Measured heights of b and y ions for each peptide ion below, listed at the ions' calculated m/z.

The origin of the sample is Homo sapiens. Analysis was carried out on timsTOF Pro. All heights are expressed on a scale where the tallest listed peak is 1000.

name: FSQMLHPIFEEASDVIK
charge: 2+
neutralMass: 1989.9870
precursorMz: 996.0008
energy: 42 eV
peaks:
  260.197: 530  # y2
  359.265: 576  # y3
  363.166: 500  # b3
  474.292: 659  # y4
  494.207: 568  # b4
  561.324: 333  # y5
  607.291: 1000  # b5
  632.361: 599  # y6
  744.350: 394  # b6
  761.404: 636  # y7
  954.487: 705  # b8
  1037.515: 151  # y9
  1230.598: 538  # b10
  1247.652: 189  # y11

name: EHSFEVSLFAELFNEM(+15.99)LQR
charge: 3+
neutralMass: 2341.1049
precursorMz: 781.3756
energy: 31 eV
peaks:
  303.178: 433  # y2
  477.229: 479  # y7^2+
  533.771: 268  # y8^2+
  538.756: 387  # b9^2+
  598.292: 340  # y9^2+
  633.811: 660  # y10^2+
  638.796: 1000  # b11^2+
  692.340: 309  # y5
  695.338: 464  # b12^2+
  707.345: 371  # y11^2+
  729.320: 268  # b6
  806.383: 227  # y6
  807.403: 268  # y13^2+
  890.415: 490  # b15^2+
  929.436: 495  # b8
  953.451: 696  # y7
  963.933: 304  # b16^2+
  1020.475: 428  # b17^2+
  1076.505: 108  # b9
  1147.542: 206  # b10

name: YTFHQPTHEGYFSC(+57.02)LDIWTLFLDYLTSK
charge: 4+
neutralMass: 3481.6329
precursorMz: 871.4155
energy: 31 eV
peaks:
  600.829: 690  # y10^2+
  611.340: 110  # y5
  726.367: 540  # y6
  839.451: 1000  # y7
  986.519: 590  # y8
  992.420: 750  # b16^2+
  1099.603: 660  # y9
  1192.526: 530  # b19^2+